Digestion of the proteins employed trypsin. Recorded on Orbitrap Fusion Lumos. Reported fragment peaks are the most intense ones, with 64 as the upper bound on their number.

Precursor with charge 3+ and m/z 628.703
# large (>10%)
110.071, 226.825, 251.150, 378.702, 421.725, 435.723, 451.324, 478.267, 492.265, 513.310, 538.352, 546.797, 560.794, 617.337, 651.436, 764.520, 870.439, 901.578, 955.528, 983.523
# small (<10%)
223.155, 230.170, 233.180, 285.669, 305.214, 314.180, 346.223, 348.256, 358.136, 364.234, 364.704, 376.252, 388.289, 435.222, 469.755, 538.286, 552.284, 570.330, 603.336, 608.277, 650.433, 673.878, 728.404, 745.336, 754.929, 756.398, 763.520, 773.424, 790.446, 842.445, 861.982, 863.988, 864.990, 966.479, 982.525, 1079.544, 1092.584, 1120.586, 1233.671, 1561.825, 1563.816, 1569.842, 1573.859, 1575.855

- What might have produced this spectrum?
  (tmtpro)-AHGGENIHIISK(tmtpro)
ID confidence: 99%

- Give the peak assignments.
  451.324 -> y1, 538.352 -> y2, 651.436 -> y3, 764.520 -> y4, 901.578 -> y5, 754.929 -> y11 2+, 376.252 -> b1, 513.310 -> b2, 570.330 -> b3, 285.669 -> b3 2+, 314.180 -> b4 2+, 756.398 -> b5, 378.702 -> b5 2+, 870.439 -> b6, 435.723 -> b6 2+, 983.523 -> b7, 492.265 -> b7 2+, 1120.586 -> b8, 560.794 -> b8 2+, 1233.671 -> b9, 617.337 -> b9 2+, 673.878 -> b10 2+, 552.284 -> b8-NH3 2+, 348.256 -> a1, 728.404 -> a5, 842.445 -> a6, 955.528 -> a7, 1092.584 -> a8, 223.155 -> int. IH-CO, 251.150 -> int. IH, 358.136 -> int. GGEN, 364.234 -> int. IHI, 110.071 -> imm H, 305.214 -> cleaved tag

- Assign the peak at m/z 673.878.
  The identity of the m/z 673.878 peak is b10 2+: the first 10 residues (AHGGENIHII), charge 2+.

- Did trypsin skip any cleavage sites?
  None present.

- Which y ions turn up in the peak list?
  y1, y2, y3, y4, y5 and y11.

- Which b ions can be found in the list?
  b1, b2, b3, b4, b5, b6, b7, b8, b9 and b10.